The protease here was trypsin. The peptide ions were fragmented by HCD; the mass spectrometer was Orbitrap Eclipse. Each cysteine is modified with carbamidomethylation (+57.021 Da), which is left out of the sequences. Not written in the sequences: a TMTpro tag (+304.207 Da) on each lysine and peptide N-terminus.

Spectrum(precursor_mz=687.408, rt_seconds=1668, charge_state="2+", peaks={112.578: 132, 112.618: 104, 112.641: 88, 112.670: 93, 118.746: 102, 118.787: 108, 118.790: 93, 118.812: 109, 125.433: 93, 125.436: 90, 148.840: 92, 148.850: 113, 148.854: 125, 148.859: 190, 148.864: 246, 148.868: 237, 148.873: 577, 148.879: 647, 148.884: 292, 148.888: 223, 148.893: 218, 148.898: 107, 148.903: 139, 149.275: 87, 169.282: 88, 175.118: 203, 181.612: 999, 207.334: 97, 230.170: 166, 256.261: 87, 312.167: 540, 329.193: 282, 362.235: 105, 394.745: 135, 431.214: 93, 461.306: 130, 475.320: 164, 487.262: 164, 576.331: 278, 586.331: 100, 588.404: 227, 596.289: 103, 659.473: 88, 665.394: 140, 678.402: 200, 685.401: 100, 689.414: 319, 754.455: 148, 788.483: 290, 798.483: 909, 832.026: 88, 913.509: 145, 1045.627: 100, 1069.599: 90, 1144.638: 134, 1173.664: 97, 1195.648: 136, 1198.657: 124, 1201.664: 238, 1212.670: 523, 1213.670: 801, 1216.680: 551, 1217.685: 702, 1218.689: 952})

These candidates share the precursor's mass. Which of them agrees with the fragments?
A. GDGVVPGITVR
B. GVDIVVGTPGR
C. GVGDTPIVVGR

B - GVDIVVGTPGR.

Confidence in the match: near certain
Peak labels:
175.118,y1
312.167,y3-NH3
329.193,y3
362.235,b1
461.306,b2
487.262,y5
576.331,b3
586.331,y6
678.402,p-H2O++
685.401,y7
689.414,b4
788.483,b5
798.483,y8
913.509,y9
1045.627,b8